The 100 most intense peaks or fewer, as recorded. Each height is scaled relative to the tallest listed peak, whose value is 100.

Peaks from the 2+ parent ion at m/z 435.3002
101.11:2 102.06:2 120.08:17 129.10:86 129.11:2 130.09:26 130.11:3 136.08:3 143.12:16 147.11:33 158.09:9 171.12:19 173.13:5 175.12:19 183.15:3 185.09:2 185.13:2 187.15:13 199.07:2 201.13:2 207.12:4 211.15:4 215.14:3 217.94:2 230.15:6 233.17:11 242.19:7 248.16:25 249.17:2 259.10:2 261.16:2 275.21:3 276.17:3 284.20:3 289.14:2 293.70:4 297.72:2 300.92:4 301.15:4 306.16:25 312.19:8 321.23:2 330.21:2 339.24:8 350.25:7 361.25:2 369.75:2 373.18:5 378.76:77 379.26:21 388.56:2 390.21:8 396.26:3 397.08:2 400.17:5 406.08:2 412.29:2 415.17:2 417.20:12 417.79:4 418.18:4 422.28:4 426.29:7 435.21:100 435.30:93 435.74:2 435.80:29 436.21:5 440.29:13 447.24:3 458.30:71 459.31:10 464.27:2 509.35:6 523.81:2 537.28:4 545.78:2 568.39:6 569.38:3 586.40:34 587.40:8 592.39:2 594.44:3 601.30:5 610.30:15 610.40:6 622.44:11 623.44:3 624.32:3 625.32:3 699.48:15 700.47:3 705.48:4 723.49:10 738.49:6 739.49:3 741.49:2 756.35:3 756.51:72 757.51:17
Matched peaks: y1 +K 147.11, y2 +T 248.16, y3 +I 361.25, y4 +P 458.30, y5 +K 586.40, y5²⁺ 293.70, y6 +I 699.48, y6²⁺ 350.25, y7 +G 756.51, y7²⁺ 378.76, b2 +IG 171.12, b3 +I 284.20, b4 +K 412.29, b5 +P 509.35, b6 +I 622.44, b7 +T 723.49, y1-H2O 129.10, y1-NH3 130.09, y2-H2O 230.15, y4-H2O 440.29, y5-H2O 568.39, y7-H2O 738.49, y7-H2O²⁺ 369.75, b7-H2O 705.48, a2 143.12, a6 594.44, precursor-H2O²⁺ 426.29, precursor²⁺ 435.30, int. PI-CO 183.15, int. IT-CO 187.15, int. PI 211.15, int. IT 215.14, int. IK 242.19, int. PIT 312.19, int. IKP 339.24, int. GIKP 396.26, immonium K 101.11, y1-H2O+i 130.11, y2+i 249.17, y7²⁺+i 379.26, precursor²⁺+i 435.80, y4+i 459.31, y5+i 587.40, b6+i 623.44, y7-H2O+i 739.49, y7+i 757.51
Proposed peptide: IGIKPITK (0.99)
Mods: none
Calculated mass: 868.5746 Da
Intensity explained: 70%
Backbone bonds with an ion: 7 of 7
Measured neutral mass: 868.586 Da
Stretches of unproven order: none

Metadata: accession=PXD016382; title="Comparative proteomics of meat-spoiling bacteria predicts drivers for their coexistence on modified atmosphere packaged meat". The digesting enzyme was trypsin. Instrument: Q Exactive HF-X (fragmentation by HCD).